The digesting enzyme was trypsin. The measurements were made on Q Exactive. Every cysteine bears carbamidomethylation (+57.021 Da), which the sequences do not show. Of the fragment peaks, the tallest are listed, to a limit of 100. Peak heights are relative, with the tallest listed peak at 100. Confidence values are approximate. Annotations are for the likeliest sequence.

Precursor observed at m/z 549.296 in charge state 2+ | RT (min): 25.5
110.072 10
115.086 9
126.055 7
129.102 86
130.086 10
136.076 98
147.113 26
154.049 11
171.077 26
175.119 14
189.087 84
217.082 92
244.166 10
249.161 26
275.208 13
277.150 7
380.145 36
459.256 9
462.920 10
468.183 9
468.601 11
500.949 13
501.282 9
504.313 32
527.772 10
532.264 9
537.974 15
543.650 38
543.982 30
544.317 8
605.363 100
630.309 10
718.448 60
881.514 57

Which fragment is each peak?
y5 (605.363), immonium Y (136.076), b2 (217.082), y1-H2O (129.102), a2 (189.087), y6 (718.448), y7 (881.514), b3 (380.145), y4 (504.313), y1 (147.113), y2 (275.208), y1-NH3 (130.086), internal TTQK (459.256)

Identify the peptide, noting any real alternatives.
#1 SEYITTQKK 99%